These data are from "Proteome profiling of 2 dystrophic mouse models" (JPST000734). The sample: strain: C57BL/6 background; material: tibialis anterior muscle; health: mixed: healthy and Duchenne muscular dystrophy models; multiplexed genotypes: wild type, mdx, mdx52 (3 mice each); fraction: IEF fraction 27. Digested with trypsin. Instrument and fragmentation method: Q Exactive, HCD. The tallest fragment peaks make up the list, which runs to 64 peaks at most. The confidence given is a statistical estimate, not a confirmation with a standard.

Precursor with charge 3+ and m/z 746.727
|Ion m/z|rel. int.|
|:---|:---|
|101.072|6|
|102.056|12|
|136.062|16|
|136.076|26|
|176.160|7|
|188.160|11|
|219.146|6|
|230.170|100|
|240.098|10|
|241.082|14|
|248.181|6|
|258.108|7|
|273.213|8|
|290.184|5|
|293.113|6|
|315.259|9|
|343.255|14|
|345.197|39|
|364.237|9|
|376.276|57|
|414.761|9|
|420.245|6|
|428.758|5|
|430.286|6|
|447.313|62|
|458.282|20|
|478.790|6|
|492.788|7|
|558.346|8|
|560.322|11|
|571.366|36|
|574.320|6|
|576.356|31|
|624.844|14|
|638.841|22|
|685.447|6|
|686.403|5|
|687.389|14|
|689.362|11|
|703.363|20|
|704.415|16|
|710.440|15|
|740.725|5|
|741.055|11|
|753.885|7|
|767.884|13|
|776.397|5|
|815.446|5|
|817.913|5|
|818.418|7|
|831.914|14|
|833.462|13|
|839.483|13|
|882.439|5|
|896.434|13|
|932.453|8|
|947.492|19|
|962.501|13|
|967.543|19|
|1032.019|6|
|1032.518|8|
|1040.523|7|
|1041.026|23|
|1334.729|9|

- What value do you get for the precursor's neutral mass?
  Neutral mass = 3 × (m/z − 1.00728) = 2237.159 Da.

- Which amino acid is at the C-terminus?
  K, that is, lysine.

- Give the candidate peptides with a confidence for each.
  (tmt)-DLLREQYEEEQEAK(tmt)
Chance of being right: 0.99

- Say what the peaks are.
  imm(Q) at 101.072; imm(E) at 102.056; imm(Y) at 136.076; cleaved tag at 230.170; int EQ-H2O at 240.098; int EQ at 258.108; int YE at 293.113; b1 at 345.197; b4^2 at 364.237; y1 at 376.276; b5-NH3^2 at 420.245; b5^2 at 428.758; a2 at 430.286; y2 at 447.313; b2 at 458.282; b6^2 at 492.788; y3-H2O at 558.346; b3 at 571.366; b7^2 at 574.320; y3 at 576.356; b8^2 at 638.841; y4-H2O at 686.403; y4-NH3 at 687.389; b9^2 at 703.363; y4 at 704.415; b4-NH3 at 710.440; precursor-H2O^3 at 740.725; precursor-NH3^3 at 741.055; b10^2 at 767.884; y5-H2O at 815.446; b11^2 at 831.914; y5 at 833.462; b5-NH3 at 839.483; y12-NH3^2 at 882.439; b12^2 at 896.434; y13^2 at 947.492; y6 at 962.501; b6-NH3 at 967.543

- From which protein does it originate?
  Myosin-4 (Myh4, Q5SX39), residues 1345 to 1358 (shared; other genes: 1).